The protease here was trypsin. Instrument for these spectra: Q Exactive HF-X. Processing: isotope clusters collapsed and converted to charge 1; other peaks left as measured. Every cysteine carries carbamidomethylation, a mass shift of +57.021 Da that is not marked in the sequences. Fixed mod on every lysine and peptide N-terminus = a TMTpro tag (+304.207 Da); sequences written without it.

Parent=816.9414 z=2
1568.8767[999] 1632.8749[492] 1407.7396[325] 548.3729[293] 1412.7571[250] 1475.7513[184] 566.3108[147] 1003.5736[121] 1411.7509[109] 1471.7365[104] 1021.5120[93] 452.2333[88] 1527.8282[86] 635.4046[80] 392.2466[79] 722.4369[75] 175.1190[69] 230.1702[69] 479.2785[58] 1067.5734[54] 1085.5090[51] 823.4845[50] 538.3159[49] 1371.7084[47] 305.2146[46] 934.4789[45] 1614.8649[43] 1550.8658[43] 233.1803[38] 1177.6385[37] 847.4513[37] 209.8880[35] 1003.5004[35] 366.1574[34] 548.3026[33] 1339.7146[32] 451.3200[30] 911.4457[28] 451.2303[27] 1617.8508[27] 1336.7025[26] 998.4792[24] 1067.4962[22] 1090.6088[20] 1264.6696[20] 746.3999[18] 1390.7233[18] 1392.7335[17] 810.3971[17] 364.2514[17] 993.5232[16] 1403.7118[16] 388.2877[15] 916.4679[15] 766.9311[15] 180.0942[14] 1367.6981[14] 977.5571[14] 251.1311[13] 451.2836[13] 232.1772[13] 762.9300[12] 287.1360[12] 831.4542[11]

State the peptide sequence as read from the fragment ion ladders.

The precursor ion at m/z 816.9414 carries charge 2+, so its neutral mass is 1631.868 Da.

The y series goes from the C-terminus, and its starting value is water plus a proton (19.018):
y1 451.3200: +432.3022 = K(+304.21)
y2 548.3729: +97.0529 = P
y3 635.4046: +87.0317 = S
y4 722.4369: +87.0323 = S
y5 823.4845: +101.0476 = T
y7 1067.5734: +244.0889 = a gap that fits D + E, or M(+15.99) + P (order open)
The last y ion falls 565.30 short of MH+, which corresponds to a gap that fits C(+57.02) + T, or F + N, or M(+15.99) + N, after taking off the terminal +304.21 (order open)

From a start of one proton (1.007), the b ions read from the N-terminal end:
b1 392.2466: +391.2393 = S with the terminal +304.21
b2 479.2785: +87.0319 = S
b3 566.3108: +87.0323 = S
b5 810.3971: +244.0863 = a gap that fits D + E, or M(+15.99) + P (order open)
b6 911.4457: +101.0486 = T
b7 998.4792: +87.0335 = S
b8 1085.5090: +87.0298 = S
What remains between the final b ion and the whole peptide (MH+, less water)? 529.36 = a gap that fits K(+304.21) + P (order open)

Sequence with mass gaps: SSS<gap 244.0863>TSSPK.

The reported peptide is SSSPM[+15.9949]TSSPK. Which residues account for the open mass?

- PM[+15.9949]: calculated 244.088, observed 244.0863
Calculated mass 1631.869 Da; observed 1631.868 Da.

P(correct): 99%
Marked peaks: 451.3200 = y1+; 548.3729 = y2+; 635.4046 = y3+; 722.4369 = y4+; 823.4845 = y5+; 1067.5734 = y7+; 392.2466 = b1+; 479.2785 = b2+; 566.3108 = b3+; 810.3971 = b5+; 911.4457 = b6+; 998.4792 = b7+; 1085.5090 = b8+; 1003.5736 = y7-CH4SO+; 1090.6088 = y8-CH4SO+; 1177.6385 = y9-CH4SO+; 548.3026 = b3-H2O+; 746.3999 = b5-CH4SO+; 847.4513 = b6-CH4SO+; 934.4789 = b7-CH4SO+; 1021.5120 = b8-CH4SO+; 1067.4962 = b8-H2O+; 364.2514 = a1+; 451.2836 = a2+; 538.3159 = a3+; 1632.8749 = parent+; 305.2146 = tag ion